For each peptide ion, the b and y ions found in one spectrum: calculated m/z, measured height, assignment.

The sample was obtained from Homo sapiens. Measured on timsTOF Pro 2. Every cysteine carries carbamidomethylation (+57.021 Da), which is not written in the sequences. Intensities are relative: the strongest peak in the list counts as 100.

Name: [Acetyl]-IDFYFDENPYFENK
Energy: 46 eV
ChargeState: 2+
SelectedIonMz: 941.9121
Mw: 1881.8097
m/z:390.198 I:61 label:y3
m/z:537.267 I:54 label:y4
m/z:700.330 I:100 label:y5
m/z:728.329 I:28 label:b5
m/z:797.383 I:41 label:y6
m/z:911.426 I:38 label:y7
m/z:1040.468 I:49 label:y8
m/z:1155.495 I:32 label:y9
m/z:1302.564 I:24 label:y10
m/z:1465.627 I:38 label:y11
//

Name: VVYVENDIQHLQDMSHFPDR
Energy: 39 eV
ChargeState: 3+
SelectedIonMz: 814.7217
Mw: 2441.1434
m/z:199.144 I:41 label:b2
m/z:362.207 I:36 label:b3
m/z:387.199 I:58 label:y3
m/z:445.203 I:64 label:y7++
m/z:461.276 I:35 label:b4
m/z:534.267 I:52 label:y4
m/z:566.746 I:100 label:y9++
m/z:590.318 I:45 label:b5
m/z:599.299 I:80 label:b10++
m/z:671.326 I:38 label:y5
m/z:691.817 I:70 label:y11++
m/z:755.846 I:44 label:y12++
m/z:758.358 I:50 label:y6
m/z:812.388 I:66 label:y13++
m/z:869.902 I:48 label:y14++
m/z:889.398 I:30 label:y7
m/z:926.923 I:60 label:y15++
m/z:991.445 I:65 label:y16++
m/z:1004.425 I:27 label:y8
m/z:1040.979 I:49 label:y17++
m/z:1122.511 I:41 label:y18++
m/z:1132.484 I:13 label:y9
m/z:1172.045 I:76 label:y19++
m/z:1245.568 I:9 label:y10
m/z:1382.627 I:29 label:y11
m/z:1510.686 I:39 label:y12
//

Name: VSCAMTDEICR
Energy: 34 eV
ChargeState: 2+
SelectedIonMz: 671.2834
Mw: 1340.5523
m/z:347.138 I:44 label:b3
m/z:549.216 I:61 label:b5
m/z:692.303 I:26 label:y5
m/z:793.351 I:62 label:y6
m/z:894.333 I:87 label:b8
m/z:924.391 I:100 label:y7
m/z:995.428 I:36 label:y8
m/z:1155.459 I:32 label:y9
m/z:1242.491 I:29 label:y10
//

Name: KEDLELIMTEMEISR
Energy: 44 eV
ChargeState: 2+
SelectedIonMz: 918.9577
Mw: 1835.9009
m/z:262.151 I:66 label:y2
m/z:373.172 I:50 label:b3
m/z:375.235 I:100 label:y3
m/z:486.256 I:38 label:b4
m/z:504.278 I:41 label:y4
m/z:615.298 I:58 label:b5
m/z:635.318 I:66 label:y5
m/z:728.383 I:88 label:b6
m/z:764.361 I:44 label:y6
m/z:841.467 I:67 label:b7
m/z:865.408 I:68 label:y7
m/z:972.507 I:11 label:b8
m/z:996.449 I:43 label:y8
m/z:1109.533 I:89 label:y9
m/z:1222.617 I:28 label:y10
m/z:1351.660 I:23 label:y11
//

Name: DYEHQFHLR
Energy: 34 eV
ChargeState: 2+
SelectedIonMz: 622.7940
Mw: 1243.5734
m/z:408.140 I:47 label:b3
m/z:425.262 I:26 label:y3
m/z:572.330 I:50 label:y4
m/z:673.258 I:45 label:b5
m/z:700.389 I:100 label:y5
m/z:837.448 I:42 label:y6
m/z:957.385 I:20 label:b7
//

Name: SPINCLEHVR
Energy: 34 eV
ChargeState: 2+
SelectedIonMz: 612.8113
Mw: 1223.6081
m/z:274.187 I:89 label:y2
m/z:411.246 I:93 label:y3
m/z:540.289 I:91 label:y4
m/z:653.373 I:69 label:y5
m/z:813.404 I:52 label:y6
m/z:814.376 I:100 label:b7
m/z:927.447 I:91 label:y7
m/z:951.435 I:40 label:b8
m/z:1040.531 I:93 label:y8
//

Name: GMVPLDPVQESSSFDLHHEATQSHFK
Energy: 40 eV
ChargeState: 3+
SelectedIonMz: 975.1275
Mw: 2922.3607
m/z:613.301 I:64 label:b6
m/z:809.423 I:8 label:b8
m/z:947.458 I:26 label:y8
m/z:1057.980 I:78 label:y18++
m/z:1084.517 I:49 label:y9
m/z:1156.041 I:78 label:y20++
m/z:1221.576 I:43 label:y10
m/z:1318.622 I:100 label:y23++
//

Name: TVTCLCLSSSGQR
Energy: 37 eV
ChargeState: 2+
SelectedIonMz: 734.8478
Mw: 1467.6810
m/z:302.171 I:70 label:b3
m/z:462.202 I:71 label:b4
m/z:534.263 I:57 label:y5
m/z:575.286 I:53 label:b5
m/z:621.295 I:52 label:y6
m/z:734.379 I:67 label:y7
m/z:735.316 I:49 label:b6
m/z:848.400 I:7 label:b7
m/z:894.410 I:93 label:y8
m/z:1007.494 I:100 label:y9
m/z:1167.525 I:86 label:y10
m/z:1268.572 I:34 label:y11
//

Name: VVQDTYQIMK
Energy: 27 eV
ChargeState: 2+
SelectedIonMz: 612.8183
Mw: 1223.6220
m/z:391.237 I:93 label:y3
m/z:519.296 I:35 label:y4
m/z:682.359 I:68 label:y5
m/z:706.341 I:37 label:b6
m/z:898.434 I:100 label:y7
m/z:1026.492 I:72 label:y8
m/z:1125.561 I:27 label:y9
//